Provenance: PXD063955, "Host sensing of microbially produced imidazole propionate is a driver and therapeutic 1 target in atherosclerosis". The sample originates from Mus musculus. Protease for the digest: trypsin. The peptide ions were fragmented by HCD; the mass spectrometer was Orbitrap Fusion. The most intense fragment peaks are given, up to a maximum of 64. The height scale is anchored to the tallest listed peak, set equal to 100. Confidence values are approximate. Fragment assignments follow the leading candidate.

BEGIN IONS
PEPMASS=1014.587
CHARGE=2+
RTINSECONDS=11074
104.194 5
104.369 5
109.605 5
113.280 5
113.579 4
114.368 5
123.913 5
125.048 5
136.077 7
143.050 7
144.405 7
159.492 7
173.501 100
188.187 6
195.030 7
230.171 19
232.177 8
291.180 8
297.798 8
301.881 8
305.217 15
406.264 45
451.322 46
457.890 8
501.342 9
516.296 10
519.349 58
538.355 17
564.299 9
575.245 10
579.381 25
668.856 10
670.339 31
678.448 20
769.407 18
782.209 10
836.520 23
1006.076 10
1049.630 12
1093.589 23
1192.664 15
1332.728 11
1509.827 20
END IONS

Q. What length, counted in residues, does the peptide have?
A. 13 residues long.

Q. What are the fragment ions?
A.
y1	451.322
y2	579.381
y3	678.448
y5	836.520
y7	1049.630
y11	1509.827
b1	406.264
b2	519.349
b7	1093.589
b8	1192.664
b2-H2O	501.342
b10-H2O	1332.728
parent-NH3 2+	1006.076
internal-PFSEN	575.245
intact tag	305.217

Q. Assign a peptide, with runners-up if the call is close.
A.
- [TMTpro]-TLPFSENVSAVQK[TMTpro] (confident, 99%)

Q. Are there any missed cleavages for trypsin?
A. No, none.